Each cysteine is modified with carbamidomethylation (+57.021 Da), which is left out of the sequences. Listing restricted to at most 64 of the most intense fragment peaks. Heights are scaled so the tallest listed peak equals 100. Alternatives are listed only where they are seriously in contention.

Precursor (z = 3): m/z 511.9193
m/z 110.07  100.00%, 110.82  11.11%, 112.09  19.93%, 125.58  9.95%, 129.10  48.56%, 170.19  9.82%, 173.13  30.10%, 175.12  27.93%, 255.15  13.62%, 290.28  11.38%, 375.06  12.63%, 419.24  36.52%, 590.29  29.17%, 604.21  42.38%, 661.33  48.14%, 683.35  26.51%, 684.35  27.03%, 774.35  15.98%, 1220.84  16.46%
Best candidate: QRMDDKVASEAQR
ID confidence: very likely
PTMs: none
Chemical formula: C60H104N22O23S
Precursor mass error: -0.3 ppm
Matched intensity: 26%
Bond coverage: 4 of 12
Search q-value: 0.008
Protein's organism: Leishmania tarentolae
Measured neutral mass: 1532.736 Da
Order taken from the database: Q1-K6, S9-Q12
Fragment assignments:
  661.33 y6
  590.29 y5
  175.12 y1
  112.09 immonium R-NH3
  774.35 b6

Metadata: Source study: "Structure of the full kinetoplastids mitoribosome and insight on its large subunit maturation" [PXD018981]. Organisms in this study: Leishmania tarentolae and Trypanosoma cruzi cruzi. Proteins were cut into peptides with trypsin. Instrument: Q Exactive; fragmentation: HCD.